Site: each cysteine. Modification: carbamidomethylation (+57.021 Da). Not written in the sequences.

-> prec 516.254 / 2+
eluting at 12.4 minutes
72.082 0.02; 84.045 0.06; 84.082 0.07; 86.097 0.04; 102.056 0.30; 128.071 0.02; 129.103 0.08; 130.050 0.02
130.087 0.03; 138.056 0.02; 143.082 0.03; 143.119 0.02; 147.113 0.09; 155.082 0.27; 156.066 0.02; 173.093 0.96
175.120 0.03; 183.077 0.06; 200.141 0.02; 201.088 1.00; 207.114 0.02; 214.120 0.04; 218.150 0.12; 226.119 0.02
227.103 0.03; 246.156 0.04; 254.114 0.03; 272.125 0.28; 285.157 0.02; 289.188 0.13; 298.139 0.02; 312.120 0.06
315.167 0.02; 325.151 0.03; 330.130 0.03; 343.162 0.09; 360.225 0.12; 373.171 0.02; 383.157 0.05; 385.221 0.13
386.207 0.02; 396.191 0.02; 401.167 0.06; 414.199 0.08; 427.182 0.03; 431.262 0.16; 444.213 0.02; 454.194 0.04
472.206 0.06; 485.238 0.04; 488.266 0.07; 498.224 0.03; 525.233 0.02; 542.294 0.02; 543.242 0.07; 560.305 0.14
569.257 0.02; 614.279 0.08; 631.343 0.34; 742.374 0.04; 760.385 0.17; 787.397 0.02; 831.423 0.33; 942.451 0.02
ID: AEAEAEAAAAK 0.99
Formula: C42H70N12O18 | Calculated mass: 1030.4931 Da | Cleavages seen: 9 of 10 | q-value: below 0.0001 | Neutral mass: 1030.493 Da
Fragment ions:
72.082 0.02 <unknown>; 84.045 0.06 <immonium E-H2O>; 84.082 0.07 <immonium K-NH3>; 86.097 0.04 <unknown>; 102.056 0.30 <immonium E>; 128.071 0.02 <unknown>; 129.103 0.08 <y1-H2O>; 130.050 0.02 <unknown>
130.087 0.03 <y1-NH3>; 138.056 0.02 <unknown>; 143.082 0.03 <internal-AA>; 143.119 0.02 <unknown>; 147.113 0.09 <y1>; 155.082 0.27 <unknown>; 156.066 0.02 <unknown>; 173.093 0.96 <a2>
175.120 0.03 <unknown>; 183.077 0.06 <b2-H2O>; 200.141 0.02 <y2-H2O>; 201.088 1.00 <b2>; 207.114 0.02 <unknown>; 214.120 0.04 <internal-AAA>; 218.150 0.12 <y2>; 226.119 0.02 <unknown>
227.103 0.03 <unknown>; 246.156 0.04 <unknown>; 254.114 0.03 <b3-H2O>; 272.125 0.28 <b3>; 285.157 0.02 <internal-AAAA>; 289.188 0.13 <y3>; 298.139 0.02 <unknown>; 312.120 0.06 <internal-EAE-H2O>
315.167 0.02 <unknown>; 325.151 0.03 <unknown>; 330.130 0.03 <internal-EAE>; 343.162 0.09 <internal-AEAA>; 360.225 0.12 <y4>; 373.171 0.02 <a4>; 383.157 0.05 <b4-H2O>; 385.221 0.13 <unknown>
386.207 0.02 <unknown>; 396.191 0.02 <unknown>; 401.167 0.06 <b4>; 414.199 0.08 <unknown>; 427.182 0.03 <unknown>; 431.262 0.16 <y5>; 444.213 0.02 <a5>; 454.194 0.04 <b5-H2O>
472.206 0.06 <b5>; 485.238 0.04 <unknown>; 488.266 0.07 <unknown>; 498.224 0.03 <unknown>; 525.233 0.02 <unknown>; 542.294 0.02 <y6-H2O>; 543.242 0.07 <unknown>; 560.305 0.14 <y6>
569.257 0.02 <unknown>; 614.279 0.08 <unknown>; 631.343 0.34 <y7>; 742.374 0.04 <y8-H2O>; 760.385 0.17 <y8>; 787.397 0.02 <unknown>; 831.423 0.33 <y9>; 942.451 0.02 <y10-H2O>

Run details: Origin (species): Fusarium graminearum. Conditions of this sample: extract: stress granule-enriched fraction. The peptides result from digestion with trypsin. The mass spectrometer used for acquisition was Q Exactive.